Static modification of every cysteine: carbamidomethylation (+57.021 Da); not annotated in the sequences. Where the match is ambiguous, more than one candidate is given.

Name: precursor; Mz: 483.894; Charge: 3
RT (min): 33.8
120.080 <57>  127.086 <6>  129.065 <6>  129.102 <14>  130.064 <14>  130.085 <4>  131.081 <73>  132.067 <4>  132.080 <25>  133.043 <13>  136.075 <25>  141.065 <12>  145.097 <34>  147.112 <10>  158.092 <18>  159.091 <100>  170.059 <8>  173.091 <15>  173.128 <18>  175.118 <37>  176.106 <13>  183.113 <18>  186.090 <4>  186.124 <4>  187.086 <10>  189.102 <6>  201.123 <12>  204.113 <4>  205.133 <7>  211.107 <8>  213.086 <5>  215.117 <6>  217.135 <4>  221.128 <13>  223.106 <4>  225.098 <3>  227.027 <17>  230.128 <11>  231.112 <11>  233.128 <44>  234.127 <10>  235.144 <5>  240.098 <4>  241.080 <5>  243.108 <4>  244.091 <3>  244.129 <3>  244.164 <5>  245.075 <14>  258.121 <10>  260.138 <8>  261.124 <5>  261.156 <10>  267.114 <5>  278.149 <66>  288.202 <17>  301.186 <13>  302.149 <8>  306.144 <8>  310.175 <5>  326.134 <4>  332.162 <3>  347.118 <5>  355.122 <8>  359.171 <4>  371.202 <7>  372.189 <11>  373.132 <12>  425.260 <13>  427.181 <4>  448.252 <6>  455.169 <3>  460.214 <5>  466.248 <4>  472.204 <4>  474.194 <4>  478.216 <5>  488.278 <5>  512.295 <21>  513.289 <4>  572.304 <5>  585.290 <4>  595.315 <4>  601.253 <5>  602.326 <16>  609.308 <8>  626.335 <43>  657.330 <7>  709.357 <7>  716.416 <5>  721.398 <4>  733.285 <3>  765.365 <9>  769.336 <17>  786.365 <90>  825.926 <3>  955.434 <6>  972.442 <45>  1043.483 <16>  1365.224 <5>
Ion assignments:
147.112 → y1 +K
261.156 → y2 +N
131.081 → y2(2+)
488.278 → y4 +VQ
602.326 → y5 +N
258.121 → b4(2+)
129.102 → y1-H2O
130.085 → y1-NH3
244.129 → y2-NH3
371.202 → y3-H2O
372.189 → y3-NH3
585.290 → y5-NH3
478.216 → precursor-NH3(3+)
133.043 → immonium C(cam)
159.091 → immonium W
Likeliest peptide: KCPEWM(+15.99)NVQNK
Conf.: fairly high, 85%
Modified residues: oxidation on M6
Chemical formula: C61H96N18O19S2
Theoretical neutral mass: 1448.6541 Da
Intensity explained: 21%
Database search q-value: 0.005
From protein: Bifunctional 3'-5' exonuclease/ATP-dependent helicase WRN (WRN, Q14191)
Residues: 14-24
Residues the ladder does not order: K1-E4, W5-M6, V8-Q9

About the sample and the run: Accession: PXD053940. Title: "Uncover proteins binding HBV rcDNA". Taxonomy: Homo sapiens. Biotinylated HBV rcDNA on streptavidin magnetic beads incubated 5 min with HepG2-NTCP-K7 extract; washed, proteins eluted in 8 M urea, digested; LC-MS/MS on Orbitrap Exploris 480. Sample details: strain: HepG2-NTCP-K7; material: cell extract; time: 5 min; extract: streptavidin bead pull-down, urea elution. Protease: trypsin. The spectra come from Orbitrap Exploris 480, and fragmentation was by HCD.